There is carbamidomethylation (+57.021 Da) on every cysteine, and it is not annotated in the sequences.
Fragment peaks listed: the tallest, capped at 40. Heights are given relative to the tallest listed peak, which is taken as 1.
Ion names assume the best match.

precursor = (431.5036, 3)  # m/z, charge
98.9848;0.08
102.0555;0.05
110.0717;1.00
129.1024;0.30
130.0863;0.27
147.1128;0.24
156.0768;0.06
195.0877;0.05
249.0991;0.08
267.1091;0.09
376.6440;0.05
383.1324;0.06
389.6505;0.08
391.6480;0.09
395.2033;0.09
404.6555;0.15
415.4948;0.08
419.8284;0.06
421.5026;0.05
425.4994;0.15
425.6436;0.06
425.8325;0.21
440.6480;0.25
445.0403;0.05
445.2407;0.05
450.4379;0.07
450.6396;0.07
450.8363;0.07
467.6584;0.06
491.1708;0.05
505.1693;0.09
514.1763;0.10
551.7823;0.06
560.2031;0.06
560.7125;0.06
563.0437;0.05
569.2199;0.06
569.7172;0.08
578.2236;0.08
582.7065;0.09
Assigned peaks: y1 +K at 147.1128 | y10 2+ at 578.2236 | b2 +HG at 195.0877 | b8 2+ at 440.6480 | b9 2+ +E at 505.1693 | y1-H2O at 129.1024 | y1-NH3 at 130.0863 | y3-H2O at 395.2033 | y10-H2O 2+ at 569.2199 | parent-H2O 3+ at 425.4994 | parent-NH3 3+ at 425.8325 | internal EH-H2O at 249.0991 | internal EH at 267.1091 | Imm-E at 102.0555 | Imm-H at 110.0717 | y10-H2O 2+ isotope at 569.7172
Peptide: HGGYQPSDEHK and a calcium ion in place of two protons (+37.947 Da), position not fixed by the fragments (90%)
Protein's organism: Mus musculus
Neutral mass: 1291.489 Da

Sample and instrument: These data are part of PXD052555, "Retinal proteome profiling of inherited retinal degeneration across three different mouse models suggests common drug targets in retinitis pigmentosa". Origin (species): Mus musculus. Sample conditions: material: retina; genotype: wild type; health: healthy; time: postnatal day 38; setting: dark rearing to postnatal day 28, then cyclic light rearing for 9 days; sex: male. Protease for the digest: trypsin. Mass spectrometer: Q Exactive. Fragmentation method: HCD.